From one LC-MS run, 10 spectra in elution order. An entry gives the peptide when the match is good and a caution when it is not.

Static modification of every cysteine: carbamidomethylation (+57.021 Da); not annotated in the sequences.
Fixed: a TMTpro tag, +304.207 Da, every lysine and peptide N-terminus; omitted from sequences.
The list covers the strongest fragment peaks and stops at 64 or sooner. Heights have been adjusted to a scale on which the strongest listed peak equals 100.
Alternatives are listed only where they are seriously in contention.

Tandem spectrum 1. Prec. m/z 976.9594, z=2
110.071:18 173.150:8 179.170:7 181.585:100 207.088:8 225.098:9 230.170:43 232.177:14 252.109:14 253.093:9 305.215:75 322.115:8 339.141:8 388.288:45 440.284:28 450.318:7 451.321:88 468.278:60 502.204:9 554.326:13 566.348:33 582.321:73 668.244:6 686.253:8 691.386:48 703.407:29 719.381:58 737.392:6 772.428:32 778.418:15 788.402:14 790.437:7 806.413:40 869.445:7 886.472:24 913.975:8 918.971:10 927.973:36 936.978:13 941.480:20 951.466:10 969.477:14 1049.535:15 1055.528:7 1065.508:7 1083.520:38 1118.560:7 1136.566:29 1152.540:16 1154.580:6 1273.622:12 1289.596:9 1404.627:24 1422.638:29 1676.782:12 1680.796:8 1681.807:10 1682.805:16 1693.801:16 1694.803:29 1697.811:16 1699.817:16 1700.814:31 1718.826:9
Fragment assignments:
imm. H: 110.071
internal HS-H2O: 207.088
internal HS: 225.098
internal NH: 252.109
internal HD: 253.093
whole tag: 305.215
internal NHS: 339.141
a1: 440.284
y1: 451.321
b1: 468.278
internal NHSY: 502.204
a2: 554.326
y2: 566.348
b2: 582.321
a3: 691.386
y3: 703.407
b3: 719.381
y4-H3PO4: 772.428
a4: 778.418
b4-H2O: 788.402
b4: 806.413
y5-H3PO4: 886.472
parent-H3PO4++: 927.973
a5: 941.480
b5-H2O: 951.466
b5: 969.477
y6-H3PO4: 1049.535
a6: 1055.528
b6-H2O: 1065.508
b6: 1083.520
y7-H3PO4: 1136.566
b7-H3PO4: 1152.540
y8-H3PO4: 1273.622
b8-H3PO4: 1289.596
b9-H3PO4: 1404.627
Potential peptides:
- YNHSYNS[+79.9663]HDK (99%)

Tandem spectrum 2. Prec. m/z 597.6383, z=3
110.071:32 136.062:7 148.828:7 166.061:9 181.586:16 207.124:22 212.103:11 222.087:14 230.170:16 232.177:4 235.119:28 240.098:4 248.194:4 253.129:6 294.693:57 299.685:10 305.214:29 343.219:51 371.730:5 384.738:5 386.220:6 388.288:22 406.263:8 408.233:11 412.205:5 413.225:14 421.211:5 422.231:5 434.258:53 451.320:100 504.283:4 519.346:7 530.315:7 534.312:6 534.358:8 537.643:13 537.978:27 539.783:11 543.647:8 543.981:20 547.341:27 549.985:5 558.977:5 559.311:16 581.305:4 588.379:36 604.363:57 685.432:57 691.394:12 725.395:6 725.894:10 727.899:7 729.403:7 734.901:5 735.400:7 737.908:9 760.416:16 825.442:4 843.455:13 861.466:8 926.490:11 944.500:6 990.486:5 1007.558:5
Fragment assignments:
imm. H: 110.071
internal PH-CO: 207.124
internal PH: 235.119
y2++: 294.693
whole tag: 305.214
y3++: 343.219
a1: 406.263
b1: 434.258
y1: 451.320
a2: 519.346
b2: 547.341
y2: 588.379
b3: 604.363
y3: 685.432
b4: 691.394
b5-H3PO4: 760.416
b6-H3PO4: 861.466
Potential peptides:
- EIGSS[+79.9663]TM[+15.9949]PHK (75%)
- EIGSST[+79.9663]M[+15.9949]PHK (20%)
Same sequence; the site is what is uncertain.

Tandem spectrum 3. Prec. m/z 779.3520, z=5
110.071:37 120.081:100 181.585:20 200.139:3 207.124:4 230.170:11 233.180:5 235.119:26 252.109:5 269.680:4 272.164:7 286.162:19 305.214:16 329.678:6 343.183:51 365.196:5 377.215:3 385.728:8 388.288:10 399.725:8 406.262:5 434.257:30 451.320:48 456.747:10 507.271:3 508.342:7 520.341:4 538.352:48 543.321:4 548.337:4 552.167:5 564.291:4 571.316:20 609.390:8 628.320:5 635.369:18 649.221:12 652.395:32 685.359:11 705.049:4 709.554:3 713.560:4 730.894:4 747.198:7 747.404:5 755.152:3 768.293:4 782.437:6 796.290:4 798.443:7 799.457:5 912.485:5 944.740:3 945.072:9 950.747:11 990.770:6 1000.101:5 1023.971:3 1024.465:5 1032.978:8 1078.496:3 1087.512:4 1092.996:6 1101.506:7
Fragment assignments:
imm. H: 110.071
imm. F: 120.081
internal HP-CO: 207.124
internal HP: 235.119
internal HN: 252.109
y2++: 269.680
b2++: 286.162
whole tag: 305.214
b3++: 343.183
internal HNI: 365.196
b4++: 399.725
a1: 406.262
b1: 434.257
y1: 451.320
b5++: 456.747
b6++: 507.271
y2-H2O: 520.341
y2: 538.352
a2: 543.321
b7++: 564.291
b2: 571.316
b8++: 628.320
y3-NH3: 635.369
y3: 652.395
b3: 685.359
internal PHS[+79.9663]DDD: 747.198
y4-NH3: 782.437
b4: 798.443
y4: 799.457
b5: 912.485
b21+++: 944.740
b21+++ M+1: 945.072
b15-NH3++: 1023.971
b15-NH3++ M+1: 1024.465
Potential peptides:
- EHNINTNQTHNNNNNHPHS[+79.9663]DDDFFNSK (70%)
- EHNINTNQT[+79.9663]HNNNNNHPHSDDDFFNSK (25%)
Same sequence; the site is what is uncertain.

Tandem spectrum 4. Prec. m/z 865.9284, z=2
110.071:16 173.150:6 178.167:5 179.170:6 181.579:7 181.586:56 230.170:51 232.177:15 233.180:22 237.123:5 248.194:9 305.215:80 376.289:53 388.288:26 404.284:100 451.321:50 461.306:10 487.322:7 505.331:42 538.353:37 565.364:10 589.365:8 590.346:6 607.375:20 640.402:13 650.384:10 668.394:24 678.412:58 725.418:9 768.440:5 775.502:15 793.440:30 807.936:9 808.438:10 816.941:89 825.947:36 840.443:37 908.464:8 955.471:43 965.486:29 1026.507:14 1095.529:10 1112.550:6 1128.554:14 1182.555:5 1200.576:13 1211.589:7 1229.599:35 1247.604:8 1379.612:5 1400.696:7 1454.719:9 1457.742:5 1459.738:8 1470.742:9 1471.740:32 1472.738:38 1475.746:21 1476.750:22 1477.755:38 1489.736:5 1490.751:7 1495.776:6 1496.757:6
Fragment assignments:
whole tag: 305.215
a1: 376.289
b1: 404.284
y1: 451.321
b2-H2O: 487.322
b2: 505.331
y2: 538.353
y3-H3PO4: 607.375
a3: 640.402
b3-H2O: 650.384
b3: 668.394
y4-H3PO4: 678.412
b4: 725.418
y5-H3PO4: 793.440
parent-H3PO4++: 816.941
b5: 840.443
y6-H3PO4: 908.464
b6: 955.471
y7-H3PO4: 965.486
b7: 1026.507
b8-H3PO4: 1095.529
y8-H3PO4: 1128.554
b9-H3PO4: 1182.555
y9-H3PO4: 1229.599
Potential peptides:
- VTYGDDAS[+79.9663]SK (98%)

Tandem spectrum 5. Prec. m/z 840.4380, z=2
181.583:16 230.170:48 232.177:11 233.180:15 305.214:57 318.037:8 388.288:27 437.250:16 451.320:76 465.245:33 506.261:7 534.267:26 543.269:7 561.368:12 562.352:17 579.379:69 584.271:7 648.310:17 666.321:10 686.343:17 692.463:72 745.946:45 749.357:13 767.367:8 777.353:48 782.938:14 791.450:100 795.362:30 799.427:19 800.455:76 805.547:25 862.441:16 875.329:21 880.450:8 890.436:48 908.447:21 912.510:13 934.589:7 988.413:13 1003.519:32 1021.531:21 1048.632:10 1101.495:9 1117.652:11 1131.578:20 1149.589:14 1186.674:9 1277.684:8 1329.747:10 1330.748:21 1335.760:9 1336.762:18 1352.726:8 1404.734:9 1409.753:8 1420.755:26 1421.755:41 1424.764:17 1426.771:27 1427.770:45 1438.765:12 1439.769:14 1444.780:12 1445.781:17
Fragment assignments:
whole tag: 305.214
a1: 437.250
y1: 451.320
b1: 465.245
b2-H3PO4: 534.267
y2-H2O: 561.368
y2-NH3: 562.352
y2: 579.379
b3-H3PO4: 648.310
y3: 692.463
b4-H3PO4: 777.353
parent-H3PO4++: 791.450
y4: 805.547
b4: 875.329
b5-H3PO4: 890.436
y5: 934.589
b5: 988.413
b6-H3PO4: 1003.519
y6: 1048.632
b6: 1101.495
y7-H3PO4: 1117.652
b7-H3PO4: 1131.578
Potential peptides:
- CS[+79.9663]NEIIQK (99%)

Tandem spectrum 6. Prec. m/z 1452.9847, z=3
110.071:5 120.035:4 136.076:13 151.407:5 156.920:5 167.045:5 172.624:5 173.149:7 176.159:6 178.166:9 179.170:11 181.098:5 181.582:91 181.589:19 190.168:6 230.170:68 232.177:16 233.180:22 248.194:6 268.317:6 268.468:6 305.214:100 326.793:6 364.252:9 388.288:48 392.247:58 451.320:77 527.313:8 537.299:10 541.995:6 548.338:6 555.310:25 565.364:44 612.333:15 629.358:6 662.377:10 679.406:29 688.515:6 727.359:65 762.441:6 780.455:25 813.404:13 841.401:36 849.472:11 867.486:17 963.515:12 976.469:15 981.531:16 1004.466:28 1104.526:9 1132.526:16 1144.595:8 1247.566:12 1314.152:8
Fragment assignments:
imm. Y: 136.076
whole tag: 305.214
a1: 364.252
b1: 392.247
y1: 451.320
a2: 527.313
b2-H2O: 537.299
y2-NH3: 548.338
b2: 555.310
y2: 565.364
b3: 612.333
y3-NH3: 662.377
y3: 679.406
b4: 727.359
y4-H2O: 762.441
y4: 780.455
a5: 813.404
b5: 841.401
y5-H2O: 849.472
y5: 867.486
y6-H2O: 963.515
a6: 976.469
y6: 981.531
b6: 1004.466
a7: 1104.526
b7: 1132.526
y7: 1144.595
Potential peptides:
- SYGDNYQNCNVS[+79.9663]EKNENINS[+79.9663]NYNSTNNK (90%)

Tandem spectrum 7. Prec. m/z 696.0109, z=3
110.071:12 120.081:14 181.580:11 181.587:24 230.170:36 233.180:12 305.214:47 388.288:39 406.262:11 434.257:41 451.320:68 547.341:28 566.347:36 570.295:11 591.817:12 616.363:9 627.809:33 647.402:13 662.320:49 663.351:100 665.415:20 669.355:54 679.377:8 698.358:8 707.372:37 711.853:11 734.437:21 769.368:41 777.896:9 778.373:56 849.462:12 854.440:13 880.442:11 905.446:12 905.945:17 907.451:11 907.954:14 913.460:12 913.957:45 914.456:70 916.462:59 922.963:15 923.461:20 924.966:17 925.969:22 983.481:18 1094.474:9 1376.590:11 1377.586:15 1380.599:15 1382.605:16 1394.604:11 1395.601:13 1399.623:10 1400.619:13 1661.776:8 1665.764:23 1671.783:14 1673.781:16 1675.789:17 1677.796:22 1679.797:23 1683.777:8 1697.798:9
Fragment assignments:
imm. F: 120.081
whole tag: 305.214
a1: 406.262
b1: 434.257
y1: 451.320
b2: 547.341
y2: 566.347
b6++: 570.295
b7++: 627.809
y3-H2O: 647.402
b8-H3PO4++: 662.320
parent-H3PO4+++: 663.351
y3: 665.415
a3: 679.377
b3: 707.372
b9-H3PO4++: 711.853
y4-H3PO4: 734.437
b10-H3PO4++: 769.368
y10-H3PO4++: 777.896
y5-H3PO4: 849.462
b4: 854.440
b5: 983.481
Potential peptides:
- ELCFERDS[+79.9663]VDK (99%)

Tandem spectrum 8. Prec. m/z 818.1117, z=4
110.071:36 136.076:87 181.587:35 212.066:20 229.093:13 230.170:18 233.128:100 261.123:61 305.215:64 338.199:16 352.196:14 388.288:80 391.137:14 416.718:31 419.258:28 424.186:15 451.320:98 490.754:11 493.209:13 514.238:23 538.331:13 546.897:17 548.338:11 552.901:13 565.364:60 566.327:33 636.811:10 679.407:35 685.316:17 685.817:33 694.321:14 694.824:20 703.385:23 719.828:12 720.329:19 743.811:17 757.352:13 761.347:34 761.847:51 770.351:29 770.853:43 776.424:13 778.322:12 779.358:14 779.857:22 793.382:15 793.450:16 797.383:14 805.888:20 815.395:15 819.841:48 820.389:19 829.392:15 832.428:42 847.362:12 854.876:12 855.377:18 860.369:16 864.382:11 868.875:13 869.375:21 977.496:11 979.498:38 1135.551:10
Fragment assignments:
imm. H: 110.071
imm. Y: 136.076
whole tag: 305.215
b3++: 352.196
b4++: 416.718
b1: 419.258
internal PYY: 424.186
y1: 451.320
a2: 538.331
y2-NH3: 548.338
y2: 565.364
b2: 566.327
b8-H3PO4++: 636.811
y3: 679.407
b9-H3PO4++: 694.321
b9-H3PO4++ M+1: 694.824
b3: 703.385
y4-NH3: 776.424
y4: 793.450
b4-NH3: 815.395
b4: 832.428
y6-NH3: 977.496
b5: 979.498
b7-H3PO4: 1135.551
Potential peptides:
- NFHEFSS[+79.9663]HDS[+79.9663]TVPYYSNNNNK (20%)
- NFHEFS[+79.9663]SHDS[+79.9663]TVPYYSNNNNK (15%)
- NFHEFSS[+79.9663]HDST[+79.9663]VPYYSNNNNK (10%)
- NFHEFSS[+79.9663]HDSTVPY[+79.9663]YSNNNNK (10%)
Same sequence; the site is what is uncertain.

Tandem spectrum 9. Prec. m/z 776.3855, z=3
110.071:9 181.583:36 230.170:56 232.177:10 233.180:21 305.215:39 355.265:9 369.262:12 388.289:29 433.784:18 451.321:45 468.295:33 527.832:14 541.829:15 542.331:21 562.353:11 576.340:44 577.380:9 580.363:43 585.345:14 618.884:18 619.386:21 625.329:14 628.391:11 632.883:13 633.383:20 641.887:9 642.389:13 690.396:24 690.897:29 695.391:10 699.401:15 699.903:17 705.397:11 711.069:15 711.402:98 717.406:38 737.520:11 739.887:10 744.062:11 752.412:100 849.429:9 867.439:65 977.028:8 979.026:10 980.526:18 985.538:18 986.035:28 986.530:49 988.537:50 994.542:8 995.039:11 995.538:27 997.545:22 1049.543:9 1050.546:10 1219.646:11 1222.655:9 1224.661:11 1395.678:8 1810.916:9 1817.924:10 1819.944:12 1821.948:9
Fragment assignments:
whole tag: 305.215
b1++: 369.262
b2++: 433.784
y1: 451.321
y2-H2O: 562.353
y2: 580.363
b1: 737.520
Potential peptides:
- KET[+79.9663]Y[+79.9663]NDDIEK (90%)

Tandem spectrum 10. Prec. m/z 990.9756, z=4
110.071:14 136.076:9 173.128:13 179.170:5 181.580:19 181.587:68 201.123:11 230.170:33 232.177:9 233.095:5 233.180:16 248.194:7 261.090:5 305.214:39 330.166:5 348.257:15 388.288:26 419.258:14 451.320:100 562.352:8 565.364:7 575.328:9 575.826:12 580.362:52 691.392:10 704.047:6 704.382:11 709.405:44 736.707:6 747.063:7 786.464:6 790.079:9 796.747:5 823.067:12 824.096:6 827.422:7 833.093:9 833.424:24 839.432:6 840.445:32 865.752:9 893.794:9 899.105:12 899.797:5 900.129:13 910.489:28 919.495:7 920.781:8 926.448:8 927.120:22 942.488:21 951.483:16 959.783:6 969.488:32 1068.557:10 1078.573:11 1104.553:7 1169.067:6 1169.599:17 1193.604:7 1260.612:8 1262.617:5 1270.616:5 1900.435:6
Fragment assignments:
whole tag: 305.214
internal EVT: 330.166
b1: 419.258
y1: 451.320
y2-H2O: 562.352
b5-H3PO4++: 575.328
b5-H3PO4++ M+1: 575.826
y2: 580.362
y3-H2O: 691.392
y3: 709.405
y4: 840.445
y5-H2O: 951.483
y5: 969.488
y6: 1068.557
b11-H3PO4++: 1104.553
y7: 1169.599
Potential peptides:
- NKNS[+79.9663]DKS[+79.9663]ETNDEEEVTVEMEEK (65%)
- NKNS[+79.9663]DKSET[+79.9663]NDEEEVTVEMEEK (30%)
Same sequence; the site is what is uncertain.

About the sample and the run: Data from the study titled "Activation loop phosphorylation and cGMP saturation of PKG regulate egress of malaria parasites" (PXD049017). Taxon: Plasmodium falciparum 3D7. Digestion: trypsin. Instrument: Orbitrap Eclipse; fragmentation: HCD.